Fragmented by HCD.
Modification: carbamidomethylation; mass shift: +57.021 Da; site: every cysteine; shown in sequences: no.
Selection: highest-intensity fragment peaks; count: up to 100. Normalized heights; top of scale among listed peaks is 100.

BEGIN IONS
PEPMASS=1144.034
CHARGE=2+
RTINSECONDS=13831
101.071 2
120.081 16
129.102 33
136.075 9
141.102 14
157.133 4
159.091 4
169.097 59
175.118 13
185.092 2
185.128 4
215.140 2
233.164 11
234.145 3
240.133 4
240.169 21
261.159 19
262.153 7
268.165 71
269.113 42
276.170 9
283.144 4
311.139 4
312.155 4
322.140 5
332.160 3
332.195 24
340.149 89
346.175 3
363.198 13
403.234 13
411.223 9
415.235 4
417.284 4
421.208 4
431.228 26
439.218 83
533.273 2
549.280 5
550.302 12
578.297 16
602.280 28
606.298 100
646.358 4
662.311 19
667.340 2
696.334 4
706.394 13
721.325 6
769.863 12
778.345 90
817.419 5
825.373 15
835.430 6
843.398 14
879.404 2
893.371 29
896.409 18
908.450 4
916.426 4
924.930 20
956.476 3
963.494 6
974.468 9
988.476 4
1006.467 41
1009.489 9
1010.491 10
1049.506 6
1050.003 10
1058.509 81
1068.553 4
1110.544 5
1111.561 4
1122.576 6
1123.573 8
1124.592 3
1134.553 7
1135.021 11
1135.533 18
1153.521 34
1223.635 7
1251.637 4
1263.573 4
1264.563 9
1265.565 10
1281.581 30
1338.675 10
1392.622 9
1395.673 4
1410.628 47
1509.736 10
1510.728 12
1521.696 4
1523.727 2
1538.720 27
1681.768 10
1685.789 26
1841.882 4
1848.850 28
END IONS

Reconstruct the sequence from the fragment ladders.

Taking the precursor at m/z 1144.034 with its charge of 2+, we get a neutral mass of 2286.053 Da.

y series, C-terminal end first, starting from the mass of water plus a proton (19.018):
y1 175.118: +156.100 = R
y2 262.153: +87.035 = S
y3 363.198: +101.045 = T
y4 549.280: +186.082 = W
y5 606.298: +57.018 = G
y6 721.325: +115.027 = D
y7 778.345: +57.020 = G
y8 893.371: +115.026 = D
y9 1006.467: +113.096 = L/I
y10 1153.521: +147.054 = F
y11 1281.581: +128.060 = Q
y12 1410.628: +129.047 = E
y13 1538.720: +128.092 = K
y14 1685.789: +147.069 = F
y15 1848.850: +163.061 = Y
Remainder from the last y ion to MH+: 438.21 = a gap (residues unknown)

b ladder from the N-terminus, baseline proton = 1.007:
b2 269.113: +268.106 = a gap that may be H + M (this step gives no order)
b3 340.149: +71.036 = A
b4 439.218: +99.069 = V
b5 602.280: +163.062 = Y
b ion 1134.553: +532.273 = a gap (residues unknown)
b ion 1509.736: +375.183 = a gap (residues unknown)
b ion 1681.768: +172.032 = a gap that may be D + G (this step gives no order)

That gives <268.106>AVYFKEQFLDGDGWTSR; these steps do not settle the rest. Read L as L or I.

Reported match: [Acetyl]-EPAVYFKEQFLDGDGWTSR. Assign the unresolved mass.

The gap of 268.106 is [Acetyl]-EP, calculated 268.106.
Total: 2286.059 Da calculated, 2286.053 Da from the precursor.

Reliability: almost certain, 99%
Peak annotations: 175.118 (y1) | 262.153 (y2) | 363.198 (y3) | 549.280 (y4) | 606.298 (y5) | 721.325 (y6) | 778.345 (y7) | 893.371 (y8) | 1006.467 (y9) | 1153.521 (y10) | 1281.581 (y11) | 1410.628 (y12) | 1538.720 (y13) | 769.863 (y13²⁺) | 1685.789 (y14) | 843.398 (y14²⁺) | 1848.850 (y15) | 924.930 (y15²⁺) | 974.468 (y16²⁺) | 1058.509 (y18²⁺) | 269.113 (b2) | 340.149 (b3) | 439.218 (b4) | 602.280 (b5) | 1134.553 (b9) | 1509.736 (b12) | 1681.768 (b14) | 346.175 (y3-NH3) | 1263.573 (y11-H2O) | 1392.622 (y12-H2O) | 1521.696 (y13-NH3) | 916.426 (y15-NH3²⁺) | 1049.506 (y18-H2O²⁺) | 1050.003 (y18-NH3²⁺) | 322.140 (b3-H2O) | 421.208 (b4-H2O) | 988.476 (b8-H2O) | 312.155 (a3) | 411.223 (a4) | 1135.021 (p-H2O²⁺) | 1135.533 (p-NH3²⁺) | 141.102 (int. PA-CO) | 169.097 (int. PA) | 268.165 (int. PAV) | 276.170 (int. FK) | 283.144 (int. YF-CO) | 311.139 (int. YF) | 431.228 (int. PAVY) | 533.273 (int. FKEQ) | 578.297 (int. PAVYF) | 706.394 (int. PAVYFK) | 101.071 (immonium Q) | 120.081 (immonium F) | 136.075 (immonium Y) | 159.091 (immonium W) | 1510.728 (b12 iso1)
Another precursor seems to contribute: FLAITTDCLQILAYGNQESK (2+), giving 234.145 (y2) | 261.159 (b2) | 332.195 (b3) | 662.311 (y6) | 825.373 (y7) | 896.409 (y8) | 1009.489 (y9) | 1122.576 (y10)